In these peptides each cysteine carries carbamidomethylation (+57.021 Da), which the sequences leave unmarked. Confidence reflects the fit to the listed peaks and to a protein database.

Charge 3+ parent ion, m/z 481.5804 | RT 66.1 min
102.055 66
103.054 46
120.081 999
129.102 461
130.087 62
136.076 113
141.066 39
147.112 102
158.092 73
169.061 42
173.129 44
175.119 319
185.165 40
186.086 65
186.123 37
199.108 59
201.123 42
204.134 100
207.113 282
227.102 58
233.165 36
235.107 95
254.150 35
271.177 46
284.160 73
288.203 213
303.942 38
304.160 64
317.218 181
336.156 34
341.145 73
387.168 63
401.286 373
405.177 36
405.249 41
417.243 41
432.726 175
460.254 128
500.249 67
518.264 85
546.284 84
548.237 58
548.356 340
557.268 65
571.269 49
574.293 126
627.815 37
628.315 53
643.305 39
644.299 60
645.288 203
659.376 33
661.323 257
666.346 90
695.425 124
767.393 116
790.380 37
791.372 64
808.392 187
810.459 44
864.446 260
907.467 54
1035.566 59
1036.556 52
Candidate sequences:
1. SFTSLVFSNGVER | 0.99
PTMs: none
Calculated monoisotopic mass: 1441.7201 Da
Backbone bonds with an ion: 9 of 12
Protein: Titin (Ttn, A2ASS6)
Species: Mus musculus
Precursor neutral mass: 1441.719 Da
Labelled peaks: 102.055 imm(E), 120.081 imm(F), 158.092 y1-NH3, 173.129 internal SL-CO, 175.119 y1, 201.123 internal SL, 207.113 a2, 235.107 b2, 304.160 y2, 336.156 b3, 405.177 b4-H2O, 460.254 y4, 518.264 b5-H2O, 557.268 y5-NH3, 574.293 y5, 643.305 y6-H2O, 644.299 y6-NH3, 661.323 y6, 790.380 y7-H2O, 791.372 y7-NH3, 808.392 y7, 907.467 y8
Likely also present: IKYPENFFLLR/3 at m/z 480.61, with 288.203 y2, 401.286 y3, 405.249 b3, 548.356 y4, 695.425 y5, 1035.566 y8

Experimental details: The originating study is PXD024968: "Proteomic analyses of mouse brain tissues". The material is from Mus musculus. The study examines brain proteome changes in a creatine transporter (Slc6a8) knockout mouse model of creatine transporter deficiency and the effect of intranasal dodecyl creatine ester treatment. Label-free proteomics was done on cortex, hippocampus, cerebellum, brain stem and muscle from wild-type, vehicle-treated knockout and treated knockout mice (8 per group). This run set holds vehicle-treated knockout and wild-type mice. The proteins underwent trypsin digestion. Mass spectrometer Q Exactive HF, fragmentation HCD.